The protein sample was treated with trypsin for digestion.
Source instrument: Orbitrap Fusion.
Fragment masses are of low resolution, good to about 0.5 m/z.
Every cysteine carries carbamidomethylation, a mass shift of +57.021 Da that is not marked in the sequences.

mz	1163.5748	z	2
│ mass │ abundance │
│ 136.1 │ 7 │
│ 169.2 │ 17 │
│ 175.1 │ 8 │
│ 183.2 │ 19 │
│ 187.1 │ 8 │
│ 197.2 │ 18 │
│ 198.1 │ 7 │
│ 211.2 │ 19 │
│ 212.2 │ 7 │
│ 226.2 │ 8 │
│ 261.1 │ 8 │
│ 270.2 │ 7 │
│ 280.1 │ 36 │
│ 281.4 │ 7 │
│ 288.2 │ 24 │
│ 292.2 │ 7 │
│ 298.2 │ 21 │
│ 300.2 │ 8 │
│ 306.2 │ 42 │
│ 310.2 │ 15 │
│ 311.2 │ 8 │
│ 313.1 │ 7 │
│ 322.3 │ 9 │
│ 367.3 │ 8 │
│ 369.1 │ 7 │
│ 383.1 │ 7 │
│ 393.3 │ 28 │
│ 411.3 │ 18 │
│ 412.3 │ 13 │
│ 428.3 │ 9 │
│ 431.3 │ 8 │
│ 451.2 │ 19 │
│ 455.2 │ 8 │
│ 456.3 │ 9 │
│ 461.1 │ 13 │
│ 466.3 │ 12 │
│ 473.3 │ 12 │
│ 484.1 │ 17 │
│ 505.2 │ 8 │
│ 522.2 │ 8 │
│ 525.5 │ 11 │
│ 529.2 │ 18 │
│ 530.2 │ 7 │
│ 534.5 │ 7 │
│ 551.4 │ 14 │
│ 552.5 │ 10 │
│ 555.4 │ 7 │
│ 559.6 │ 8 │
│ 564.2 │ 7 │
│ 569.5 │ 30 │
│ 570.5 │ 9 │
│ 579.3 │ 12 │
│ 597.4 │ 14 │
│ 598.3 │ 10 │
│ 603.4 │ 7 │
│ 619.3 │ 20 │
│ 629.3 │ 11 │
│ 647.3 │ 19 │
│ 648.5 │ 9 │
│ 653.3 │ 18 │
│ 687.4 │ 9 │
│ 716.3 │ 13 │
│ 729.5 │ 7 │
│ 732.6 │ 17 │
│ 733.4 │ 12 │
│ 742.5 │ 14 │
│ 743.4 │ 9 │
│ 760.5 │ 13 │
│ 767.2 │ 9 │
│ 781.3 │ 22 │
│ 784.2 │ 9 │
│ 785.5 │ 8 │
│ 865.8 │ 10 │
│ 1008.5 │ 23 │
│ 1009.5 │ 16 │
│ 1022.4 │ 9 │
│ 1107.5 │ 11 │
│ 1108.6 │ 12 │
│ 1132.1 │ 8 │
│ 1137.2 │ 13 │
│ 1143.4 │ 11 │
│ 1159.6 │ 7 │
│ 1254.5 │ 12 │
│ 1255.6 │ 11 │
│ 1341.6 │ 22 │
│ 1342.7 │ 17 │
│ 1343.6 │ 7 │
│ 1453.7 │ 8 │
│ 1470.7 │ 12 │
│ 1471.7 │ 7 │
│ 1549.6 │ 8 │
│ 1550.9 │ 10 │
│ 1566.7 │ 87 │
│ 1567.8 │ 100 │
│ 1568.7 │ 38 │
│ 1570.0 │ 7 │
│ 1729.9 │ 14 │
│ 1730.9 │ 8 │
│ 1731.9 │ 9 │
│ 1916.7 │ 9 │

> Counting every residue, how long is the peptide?
The peptide is 19 residues long.

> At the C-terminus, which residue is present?
Arginine, R.

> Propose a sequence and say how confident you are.
LPVTWYPQSFVNIQMTDMR (confidence 99%)

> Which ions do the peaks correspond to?
136.1 imm(Y)
175.1 y1
183.2 a2
211.2 b2
288.2 y2-H2O
292.2 b3-H2O
306.2 y2
310.2 b3
393.3 b4-H2O
411.3 b4
505.2 y4-NH3
522.2 y4
569.5 a5
579.3 b5-H2O
597.4 b5
653.3 y5
742.5 b6-H2O
743.4 b6-H2O isotope
760.5 b6
781.3 y6
1008.5 y8
1009.5 y8 isotope
1107.5 y9
1254.5 y10
1255.6 y10 isotope
1341.6 y11
1342.7 y11 isotope
1566.7 y13
1567.8 y13 isotope
1729.9 y14
1730.9 y14 isotope